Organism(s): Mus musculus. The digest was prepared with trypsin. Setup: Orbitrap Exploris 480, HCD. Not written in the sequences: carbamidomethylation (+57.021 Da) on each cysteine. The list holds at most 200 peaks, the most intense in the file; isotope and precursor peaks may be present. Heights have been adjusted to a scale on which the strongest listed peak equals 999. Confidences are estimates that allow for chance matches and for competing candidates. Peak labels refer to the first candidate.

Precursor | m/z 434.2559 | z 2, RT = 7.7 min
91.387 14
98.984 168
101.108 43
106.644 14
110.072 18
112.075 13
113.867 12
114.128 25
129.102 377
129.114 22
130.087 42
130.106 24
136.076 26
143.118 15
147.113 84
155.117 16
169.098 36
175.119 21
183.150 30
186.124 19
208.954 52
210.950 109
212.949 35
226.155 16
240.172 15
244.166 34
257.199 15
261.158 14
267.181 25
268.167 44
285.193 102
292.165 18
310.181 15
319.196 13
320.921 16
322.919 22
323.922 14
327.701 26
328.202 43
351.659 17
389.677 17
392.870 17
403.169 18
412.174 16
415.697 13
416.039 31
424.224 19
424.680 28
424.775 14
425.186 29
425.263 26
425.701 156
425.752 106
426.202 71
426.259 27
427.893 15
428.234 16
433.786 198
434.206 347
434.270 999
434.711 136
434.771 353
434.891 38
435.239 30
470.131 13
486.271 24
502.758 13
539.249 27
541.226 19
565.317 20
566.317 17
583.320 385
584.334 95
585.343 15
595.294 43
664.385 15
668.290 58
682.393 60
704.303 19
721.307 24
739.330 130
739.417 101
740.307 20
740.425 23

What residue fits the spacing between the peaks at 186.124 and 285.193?
They sit 99.069 apart, and that matches valine (V) (residue mass 99.068).

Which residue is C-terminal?
Lysine (K).

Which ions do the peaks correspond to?
a(1): 101.108
y(1)-H2O: 129.102
y(1)-NH3: 130.087
y(1)-H2O isotope: 130.106
y(1): 147.113
b(2)-NH3: 169.098
b(2): 186.124
a(3): 257.199
y(3): 261.158
b(3)-H2O: 267.181
b(3)-NH3: 268.167
b(3): 285.193
y(6) 2+: 292.165
precursor-NH3 2+: 425.752
y(5): 486.271
y(6): 583.320
b(7): 664.385
y(7): 682.393
y(8): 739.417
y(8) isotope: 740.425

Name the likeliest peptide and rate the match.
KGVPPQGGK - 0.99